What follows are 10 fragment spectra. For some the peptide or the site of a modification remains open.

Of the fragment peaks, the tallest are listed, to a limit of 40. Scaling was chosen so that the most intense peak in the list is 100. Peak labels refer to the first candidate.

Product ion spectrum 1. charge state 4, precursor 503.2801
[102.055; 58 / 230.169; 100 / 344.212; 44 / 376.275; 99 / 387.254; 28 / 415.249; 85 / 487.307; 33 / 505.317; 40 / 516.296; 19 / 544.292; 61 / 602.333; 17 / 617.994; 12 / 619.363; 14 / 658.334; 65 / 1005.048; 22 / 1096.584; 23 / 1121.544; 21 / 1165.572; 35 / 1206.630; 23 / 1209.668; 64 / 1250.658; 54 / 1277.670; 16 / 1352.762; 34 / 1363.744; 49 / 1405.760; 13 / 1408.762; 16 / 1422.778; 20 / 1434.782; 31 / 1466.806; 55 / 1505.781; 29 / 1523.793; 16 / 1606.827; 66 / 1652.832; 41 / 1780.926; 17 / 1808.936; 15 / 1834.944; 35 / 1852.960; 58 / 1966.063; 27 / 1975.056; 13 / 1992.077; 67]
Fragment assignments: no ion series assigned
Possible peptides: not identified
Observed mass: 2009.091 Da

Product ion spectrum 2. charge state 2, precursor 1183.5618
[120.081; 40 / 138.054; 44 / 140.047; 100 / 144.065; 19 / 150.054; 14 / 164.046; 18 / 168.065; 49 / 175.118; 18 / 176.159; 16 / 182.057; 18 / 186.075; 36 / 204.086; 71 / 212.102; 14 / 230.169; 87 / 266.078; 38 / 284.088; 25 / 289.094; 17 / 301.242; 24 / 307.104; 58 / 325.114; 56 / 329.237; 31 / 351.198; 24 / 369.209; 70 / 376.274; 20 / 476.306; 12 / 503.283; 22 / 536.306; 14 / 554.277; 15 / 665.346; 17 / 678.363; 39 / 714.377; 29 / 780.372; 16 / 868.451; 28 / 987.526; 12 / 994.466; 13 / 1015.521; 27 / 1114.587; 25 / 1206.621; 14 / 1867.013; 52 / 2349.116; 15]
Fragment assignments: 175.12 = y_1 +R, 329.24 = b_1 +[TMT6plex]-V, 476.31 = b_2 +F, 678.36 = b_4 +SD, 301.24 = a_1, 120.08 = imm F, 230.17 = cleaved tag
Possible peptides: {"[TMT6plex]-VFSDISYTVASC[Carbamidomethyl]TENEASR selected as M+1": 0.60}
Observed mass: 2365.109 Da (M+1 peak)

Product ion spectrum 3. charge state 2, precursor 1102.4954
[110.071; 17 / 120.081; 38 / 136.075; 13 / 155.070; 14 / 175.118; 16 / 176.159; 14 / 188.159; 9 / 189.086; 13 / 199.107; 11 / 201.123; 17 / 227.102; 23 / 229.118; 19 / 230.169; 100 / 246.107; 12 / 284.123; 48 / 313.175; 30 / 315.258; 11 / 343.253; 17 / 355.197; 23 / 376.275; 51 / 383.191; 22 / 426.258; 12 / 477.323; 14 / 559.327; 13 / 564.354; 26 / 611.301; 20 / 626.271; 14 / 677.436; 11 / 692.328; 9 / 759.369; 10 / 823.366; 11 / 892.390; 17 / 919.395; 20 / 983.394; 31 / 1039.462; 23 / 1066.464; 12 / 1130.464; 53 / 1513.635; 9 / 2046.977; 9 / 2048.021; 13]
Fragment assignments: 692.33 = b_3 +[TMT6plex]-EWM[Oxidation], 823.37 = b_4 +M, 983.39 = b_5 +C[Carbamidomethyl], 1130.46 = b_6 +F, 246.11 = y_3-H2O, 759.37 = b_4-CH4SO, 919.40 = b_5-CH4SO, 1066.46 = b_6-CH4SO, 120.08 = imm F, 230.17 = cleaved tag
Possible peptides: {"[TMT6plex]-EWM[Oxidation]MC[Carbamidomethyl]FPEGVIDISTGS": 0.55, "[TMT6plex]-EW[Oxidation]MMC[Carbamidomethyl]FPEGVIDISTGS": 0.15}
Positional isomers that this scan does not fully resolve.
Observed mass: 2202.976 Da

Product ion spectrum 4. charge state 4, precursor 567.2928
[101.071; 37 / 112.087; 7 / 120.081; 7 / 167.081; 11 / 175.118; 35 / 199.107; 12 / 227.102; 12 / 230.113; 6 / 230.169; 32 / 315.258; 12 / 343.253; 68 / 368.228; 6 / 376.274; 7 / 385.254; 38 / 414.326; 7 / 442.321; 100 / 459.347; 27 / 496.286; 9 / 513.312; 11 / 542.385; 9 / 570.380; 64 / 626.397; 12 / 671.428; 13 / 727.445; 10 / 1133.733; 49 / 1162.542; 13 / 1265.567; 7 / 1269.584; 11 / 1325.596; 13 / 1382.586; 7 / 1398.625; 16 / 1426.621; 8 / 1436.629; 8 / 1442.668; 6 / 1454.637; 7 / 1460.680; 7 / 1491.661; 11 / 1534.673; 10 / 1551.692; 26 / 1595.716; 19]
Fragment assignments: 175.12 = y_1 +R, 385.25 = y_3 +PI, 513.31 = y_4 +Q, 626.40 = y_5 +L, 727.45 = y_6 +T, 1595.72 = y_13, 343.25 = b_1 +[TMT6plex]-I, 442.32 = b_2 +V, 570.38 = b_3 +Q, 671.43 = b_4 +T, 1426.62 = b_10, 368.23 = y_3-NH3, 496.29 = y_4-NH3, 315.26 = a_1, 414.33 = a_2, 542.39 = a_3, 1398.63 = a_10, 199.11 = int TP, 227.10 = int PE, 230.11 = int QT, 101.07 = imm Q, 112.09 = imm R-NH3, 230.17 = cleaved tag
Possible peptides: {"[TMT6plex]-IVQTPEMAC[Carbamidomethyl]ELTLQPIR, carrying a calcium ion in place of two protons (+37.947 Da) at an undetermined site": 0.90}
Observed mass: 2265.142 Da

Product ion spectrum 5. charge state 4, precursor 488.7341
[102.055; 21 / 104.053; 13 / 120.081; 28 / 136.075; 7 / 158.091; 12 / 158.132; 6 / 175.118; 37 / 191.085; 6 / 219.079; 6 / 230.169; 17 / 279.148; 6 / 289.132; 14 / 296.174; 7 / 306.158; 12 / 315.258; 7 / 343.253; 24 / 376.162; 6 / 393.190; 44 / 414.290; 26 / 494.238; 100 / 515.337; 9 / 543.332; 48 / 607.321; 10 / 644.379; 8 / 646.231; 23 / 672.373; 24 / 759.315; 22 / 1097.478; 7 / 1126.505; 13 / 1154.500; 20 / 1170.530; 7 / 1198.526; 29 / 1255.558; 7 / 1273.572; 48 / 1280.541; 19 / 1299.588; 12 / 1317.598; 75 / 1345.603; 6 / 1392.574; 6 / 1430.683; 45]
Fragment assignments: no ion series assigned
Possible peptides: no confident match
Observed mass: 1950.907 Da

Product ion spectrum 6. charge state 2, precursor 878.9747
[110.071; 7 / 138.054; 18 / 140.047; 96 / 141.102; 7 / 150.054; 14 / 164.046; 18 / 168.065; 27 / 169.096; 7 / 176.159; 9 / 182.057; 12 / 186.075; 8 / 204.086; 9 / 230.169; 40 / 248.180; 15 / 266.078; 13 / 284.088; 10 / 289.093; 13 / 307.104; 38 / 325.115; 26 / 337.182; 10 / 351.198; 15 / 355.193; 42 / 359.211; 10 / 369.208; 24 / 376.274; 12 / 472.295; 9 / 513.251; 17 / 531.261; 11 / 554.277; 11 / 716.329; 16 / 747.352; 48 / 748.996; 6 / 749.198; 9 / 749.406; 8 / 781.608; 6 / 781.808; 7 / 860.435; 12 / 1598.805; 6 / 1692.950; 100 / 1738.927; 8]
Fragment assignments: 376.27 = y_1 +K[TMT6plex], 230.17 = cleaved tag
Possible peptides: {"[TMT6plex]-FSVETAC[Carbamidomethyl]LENK[TMT6plex] selected as M+1": 0.50, "[TMT6plex]-FTC[Carbamidomethyl]VFRRPM[Oxidation]AAR": 0.15}
More than one peptide fits the precursor and some of the fragments.
Observed mass: 1755.935 Da (M+1 peak)

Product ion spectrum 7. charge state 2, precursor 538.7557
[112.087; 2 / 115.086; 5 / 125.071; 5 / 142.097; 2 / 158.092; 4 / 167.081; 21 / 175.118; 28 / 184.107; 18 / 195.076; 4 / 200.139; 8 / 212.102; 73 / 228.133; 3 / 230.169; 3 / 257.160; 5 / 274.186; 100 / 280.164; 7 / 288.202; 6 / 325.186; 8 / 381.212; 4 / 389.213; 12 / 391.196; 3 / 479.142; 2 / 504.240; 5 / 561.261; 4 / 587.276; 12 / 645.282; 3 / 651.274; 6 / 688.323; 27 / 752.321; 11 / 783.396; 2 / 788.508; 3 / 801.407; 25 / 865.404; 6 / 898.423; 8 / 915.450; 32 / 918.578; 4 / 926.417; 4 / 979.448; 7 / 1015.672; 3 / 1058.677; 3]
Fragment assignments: 175.12 = y_1 +R, 274.19 = y_2 +V, 389.21 = y_3 +D, 504.24 = y_4 +D, 651.27 = y_5 +M[Oxidation], 752.32 = y_6 +T, 865.40 = y_7 +L, 979.45 = y_8 +N, 212.10 = b_2 +PN, 325.19 = b_3 +L, 158.09 = y_1-NH3, 257.16 = y_2-NH3, 587.28 = y_5-CH4SO, 688.32 = y_6-CH4SO, 801.41 = y_7-CH4SO, 915.45 = y_8-CH4SO, 195.08 = b_2-NH3, 184.11 = a_2, 200.14 = int NL-CO, 228.13 = int NL, 479.14 = int TM[Oxidation]DD, 112.09 = imm R-NH3
Possible peptides: {"PNLTM[Oxidation]DDVR": 0.99}
Precursor mass error: +0.0 ppm
Backbone bonds with an ion: 8 of 8
Observed mass: 1075.497 Da
Residues whose order the peaks leave open: none

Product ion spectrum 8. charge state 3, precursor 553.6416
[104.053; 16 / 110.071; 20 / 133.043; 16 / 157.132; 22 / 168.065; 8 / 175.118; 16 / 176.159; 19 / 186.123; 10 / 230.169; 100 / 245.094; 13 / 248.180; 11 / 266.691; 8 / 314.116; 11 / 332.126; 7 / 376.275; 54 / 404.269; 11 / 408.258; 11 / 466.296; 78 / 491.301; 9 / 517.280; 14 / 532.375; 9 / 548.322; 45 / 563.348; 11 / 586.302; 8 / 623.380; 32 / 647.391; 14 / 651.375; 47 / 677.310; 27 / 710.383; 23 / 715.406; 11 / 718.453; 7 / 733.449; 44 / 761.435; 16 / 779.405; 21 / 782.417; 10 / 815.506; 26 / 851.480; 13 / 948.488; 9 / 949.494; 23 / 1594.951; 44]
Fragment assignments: 376.28 = y_1 +K[TMT6plex], 491.30 = y_2 +D, 548.32 = y_3 +G, 647.39 = y_4 +V, 761.44 = y_5 +N, 466.30 = b_2 +[TMT6plex]-HV, 563.35 = b_3 +P, 710.38 = b_4 +M[Oxidation], 779.41 = b_5-H2O, 314.12 = int PM[Oxidation]S-H2O, 332.13 = int PM[Oxidation]S, 104.05 = imm M, 110.07 = imm H, 230.17 = cleaved tag
Possible peptides: {"[TMT6plex]-HVPM[Oxidation]SVNVGDK[TMT6plex] selected as M+2": 0.80, "[TMT6plex]-HVP[Oxidation]MSVNVGDK[TMT6plex] selected as M+2": 0.05}
Positional isomers that this scan does not fully resolve.
Observed mass: 1657.903 Da (M+2 peak)

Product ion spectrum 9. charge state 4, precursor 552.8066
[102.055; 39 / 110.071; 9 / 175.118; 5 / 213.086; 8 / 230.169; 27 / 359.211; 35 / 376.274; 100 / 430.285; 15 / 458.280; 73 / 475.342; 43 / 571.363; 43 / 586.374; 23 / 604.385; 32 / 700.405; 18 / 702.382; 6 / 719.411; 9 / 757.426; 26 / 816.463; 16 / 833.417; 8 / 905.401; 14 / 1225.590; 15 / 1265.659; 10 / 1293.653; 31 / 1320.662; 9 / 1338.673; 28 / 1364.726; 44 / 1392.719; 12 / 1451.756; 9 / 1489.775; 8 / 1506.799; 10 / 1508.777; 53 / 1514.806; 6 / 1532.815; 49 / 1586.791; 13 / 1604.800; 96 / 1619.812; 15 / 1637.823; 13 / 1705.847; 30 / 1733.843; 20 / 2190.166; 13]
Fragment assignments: no ion series assigned
Possible peptides: no reliable match
Observed mass: 2207.197 Da

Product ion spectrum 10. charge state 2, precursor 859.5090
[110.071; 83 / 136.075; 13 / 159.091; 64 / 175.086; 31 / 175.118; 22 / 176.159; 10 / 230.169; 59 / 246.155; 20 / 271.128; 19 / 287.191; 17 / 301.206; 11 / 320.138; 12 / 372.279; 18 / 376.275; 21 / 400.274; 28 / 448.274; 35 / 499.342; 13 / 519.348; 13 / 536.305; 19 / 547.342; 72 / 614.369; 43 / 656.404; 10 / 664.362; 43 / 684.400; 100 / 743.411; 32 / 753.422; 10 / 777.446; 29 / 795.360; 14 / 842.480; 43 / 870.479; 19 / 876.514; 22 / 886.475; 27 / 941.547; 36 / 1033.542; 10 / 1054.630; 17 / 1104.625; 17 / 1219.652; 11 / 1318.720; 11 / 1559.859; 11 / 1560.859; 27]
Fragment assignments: 376.28 = y_1 +K[TMT6plex], 536.31 = y_2 +C[Carbamidomethyl], 664.36 = y_4 +GA, 777.45 = y_5 +I, 876.51 = y_6 +V, 1104.63 = y_8 +EV, 1219.65 = y_9 +D, 1318.72 = y_10 +V, 287.19 = b_1 +[TMT6plex]-G, 400.27 = b_2 +I, 499.34 = b_3 +V, 614.37 = b_4 +D, 743.41 = b_5 +E, 842.48 = b_6 +V, 941.55 = b_7 +V, 1054.63 = b_8 +I, 372.28 = a_2, 230.17 = cleaved tag
Possible peptides: {"[TMT6plex]-GIVDEVVIGAC[Carbamidomethyl]K[TMT6plex]": 0.90}
Precursor mass error: +10.7 ppm
Backbone bonds with an ion: 10 of 11
Observed mass: 1717.003 Da
Residues whose order the peaks leave open: G9-A10

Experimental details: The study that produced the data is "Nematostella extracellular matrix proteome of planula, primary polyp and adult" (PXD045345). Origin (species): Nematostella vectensis. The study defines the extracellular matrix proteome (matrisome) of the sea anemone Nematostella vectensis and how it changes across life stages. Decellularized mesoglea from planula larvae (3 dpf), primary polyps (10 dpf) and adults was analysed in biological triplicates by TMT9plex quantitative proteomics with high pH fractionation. Digestion enzyme: trypsin. Instrument: Q Exactive.